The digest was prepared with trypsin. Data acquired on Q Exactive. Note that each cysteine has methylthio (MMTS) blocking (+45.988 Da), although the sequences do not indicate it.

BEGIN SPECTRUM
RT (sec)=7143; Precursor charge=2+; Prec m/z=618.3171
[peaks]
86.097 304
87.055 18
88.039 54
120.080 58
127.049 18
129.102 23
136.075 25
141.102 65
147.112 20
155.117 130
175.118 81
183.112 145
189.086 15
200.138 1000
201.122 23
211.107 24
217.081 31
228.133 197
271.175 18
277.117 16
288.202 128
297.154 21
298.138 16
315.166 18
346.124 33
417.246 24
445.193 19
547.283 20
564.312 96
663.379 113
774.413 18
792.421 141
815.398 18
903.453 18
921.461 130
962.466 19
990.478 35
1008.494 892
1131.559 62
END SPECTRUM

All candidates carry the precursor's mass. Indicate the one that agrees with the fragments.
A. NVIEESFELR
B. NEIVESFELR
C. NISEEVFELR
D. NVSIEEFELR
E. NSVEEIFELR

The answer is C. For the b and y ions, the match counts are 4 for A, 4 for B, 10 for C, 4 for D and 4 for E.

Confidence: high, 99%
Fragment matches: 86.097 is imm L/I; 87.055 is a1+; 120.080 is imm F; 175.118 is y1+; 183.112 is internal IS-H2O; 189.086 is internal SE-CO; 200.138 is a2+; 201.122 is internal IS; 211.107 is b2-NH3+; 217.081 is internal SE; 228.133 is b2+; 271.175 is y2-NH3+; 277.117 is internal FE; 288.202 is y2+; 297.154 is b3-H2O+; 298.138 is b3-NH3+; 315.166 is b3+; 346.124 is internal SEE; 417.246 is y3+; 445.193 is internal SEEV; 547.283 is y4-NH3+; 564.312 is y4+; 663.379 is y5+; 774.413 is y6-H2O+; 792.421 is y6+; 903.453 is y7-H2O+; 921.461 is y7+; 990.478 is y8-H2O+; 1008.494 is y8+